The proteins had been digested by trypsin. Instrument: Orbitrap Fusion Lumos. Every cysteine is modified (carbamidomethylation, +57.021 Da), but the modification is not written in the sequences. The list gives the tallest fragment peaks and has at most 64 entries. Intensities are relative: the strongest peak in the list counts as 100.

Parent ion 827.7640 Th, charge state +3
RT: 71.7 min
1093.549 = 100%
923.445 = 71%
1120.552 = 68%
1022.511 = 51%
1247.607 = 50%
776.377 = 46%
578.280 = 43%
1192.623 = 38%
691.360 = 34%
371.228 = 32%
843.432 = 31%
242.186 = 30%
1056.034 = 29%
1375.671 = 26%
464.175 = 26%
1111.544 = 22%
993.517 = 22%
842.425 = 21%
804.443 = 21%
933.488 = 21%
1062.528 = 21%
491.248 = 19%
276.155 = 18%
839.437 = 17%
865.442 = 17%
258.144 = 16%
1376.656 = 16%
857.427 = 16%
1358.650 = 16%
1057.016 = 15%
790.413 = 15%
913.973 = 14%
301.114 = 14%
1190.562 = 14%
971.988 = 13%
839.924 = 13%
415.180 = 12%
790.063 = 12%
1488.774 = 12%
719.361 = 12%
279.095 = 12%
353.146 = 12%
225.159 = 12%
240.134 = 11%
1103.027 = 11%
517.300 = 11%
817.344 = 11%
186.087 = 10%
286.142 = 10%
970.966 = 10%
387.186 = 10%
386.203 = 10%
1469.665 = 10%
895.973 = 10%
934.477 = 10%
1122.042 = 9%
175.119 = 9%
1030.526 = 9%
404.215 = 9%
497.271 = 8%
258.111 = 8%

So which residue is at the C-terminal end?
Residue: lysine (K).

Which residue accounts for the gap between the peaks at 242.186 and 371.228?
A difference of 129.042 is observed; it matches glutamate (E), residue mass 129.043.

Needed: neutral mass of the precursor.
Applying (m/z − 1.00728) × 3 yields 2480.270 Da.

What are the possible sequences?
LKEGLDISHLQGQEELLSSQEK 99%

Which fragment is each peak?
y20++ = 1120.552; y11 = 1247.607; y5 = 578.280; y6 = 691.360; b3 = 371.228; b2 = 242.186; y19++ = 1056.034; y12 = 1375.671; y20-H2O++ = 1111.544; y7 = 804.443; y8 = 933.488; y9 = 1062.528; y4 = 491.248; y2 = 276.155; b15++ = 839.437; y2-H2O = 258.144; y12-NH3 = 1358.650; int EGLD = 415.180; y13 = 1488.774; b2-NH3 = 225.159; int QG = 186.087; int GLD = 286.142; y17++ = 970.966; y3-NH3 = 387.186; y3-H2O = 386.203; b16++ = 895.973; b19-H2O++ = 1030.526; y3 = 404.215; b9++ = 497.271

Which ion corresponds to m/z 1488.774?
The ion y13 gives the peak at m/z 1488.774; it corresponds to the last 13 residues (LQGQEELLSSQEK), charge 1+.

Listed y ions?
y2, y3, y4, y5, y6, y7, y8, y9, y11, y12, y13, y17, y19 and y20.

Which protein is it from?
Solute carrier family 12 member 2 (SLC12A2, P55011), residues 922 to 943.